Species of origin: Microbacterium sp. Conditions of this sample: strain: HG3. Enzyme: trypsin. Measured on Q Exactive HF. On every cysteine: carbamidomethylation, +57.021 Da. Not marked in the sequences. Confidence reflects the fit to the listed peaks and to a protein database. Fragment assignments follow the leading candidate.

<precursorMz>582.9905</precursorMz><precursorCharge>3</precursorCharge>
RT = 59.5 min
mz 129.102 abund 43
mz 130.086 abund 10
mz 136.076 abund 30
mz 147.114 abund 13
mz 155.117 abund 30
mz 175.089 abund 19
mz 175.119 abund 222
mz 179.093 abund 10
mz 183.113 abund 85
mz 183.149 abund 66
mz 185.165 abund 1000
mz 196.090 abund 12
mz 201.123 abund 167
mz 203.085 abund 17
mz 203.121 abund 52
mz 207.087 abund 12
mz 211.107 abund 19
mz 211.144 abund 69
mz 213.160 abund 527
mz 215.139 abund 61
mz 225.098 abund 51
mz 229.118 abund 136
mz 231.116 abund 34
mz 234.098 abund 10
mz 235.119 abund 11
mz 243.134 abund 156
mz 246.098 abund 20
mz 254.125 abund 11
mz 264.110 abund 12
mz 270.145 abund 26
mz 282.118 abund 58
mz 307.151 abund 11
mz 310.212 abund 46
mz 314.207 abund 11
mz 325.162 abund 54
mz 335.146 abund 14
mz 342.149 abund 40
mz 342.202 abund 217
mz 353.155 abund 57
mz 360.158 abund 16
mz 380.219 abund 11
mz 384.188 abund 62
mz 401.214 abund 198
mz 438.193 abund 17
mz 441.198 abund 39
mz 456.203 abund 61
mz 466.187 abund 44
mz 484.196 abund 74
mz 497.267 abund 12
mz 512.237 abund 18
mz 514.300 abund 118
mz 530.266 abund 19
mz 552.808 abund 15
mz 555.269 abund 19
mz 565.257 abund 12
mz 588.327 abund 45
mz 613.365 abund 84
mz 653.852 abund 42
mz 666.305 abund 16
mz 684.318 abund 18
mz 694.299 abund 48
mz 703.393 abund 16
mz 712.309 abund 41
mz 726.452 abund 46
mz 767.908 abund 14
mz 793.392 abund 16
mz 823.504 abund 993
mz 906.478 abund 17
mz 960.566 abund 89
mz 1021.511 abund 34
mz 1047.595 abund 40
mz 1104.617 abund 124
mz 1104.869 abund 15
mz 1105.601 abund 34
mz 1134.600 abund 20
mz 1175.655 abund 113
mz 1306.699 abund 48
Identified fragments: y1 +R (175.119), y3 +PE (401.214), y4 +L (514.300), y5 +V (613.365), y6 +I (726.452), y7 +P (823.504), y8 +H (960.566), y9 +S (1047.595), y10 +G (1104.617), y10(2+) (552.808), y11 +A (1175.655), y11(2+) (588.327), y12 +M (1306.699), y12(2+) (653.852), y13(2+) +V (703.393), y14(2+) +E (767.908), b2 +VL (213.160), b3 +E (342.202), b10 (1021.511), b11 +I (1134.600), y3-NH3 (384.188), y4-NH3 (497.267), a2 (185.165), a3 (314.207), internal MA-CO (175.089), internal PI-CO (183.149), internal EV-CO (201.123), internal MA (203.085), internal VM-CO (203.121), internal SH-H2O (207.087), internal EV-H2O (211.107), internal PI (211.144), internal LE-CO (215.139), internal SH (225.098), internal EV (229.118), internal VM (231.116), internal HP (235.119), internal LE (243.134), internal GSH-H2O (264.110), internal GSH (282.118), internal PIV (310.212), internal EVM-H2O (342.149), internal AGSH (353.155), internal EVM (360.158)
Hits: {"VLEVMAGSHPIVLPER": "99%"}
Modifications: none | Chemical formula: C78H131N21O22S | Precursor mass error: -0.1 ppm | Intensity explained: 85% | Neutral mass: 1745.950 Da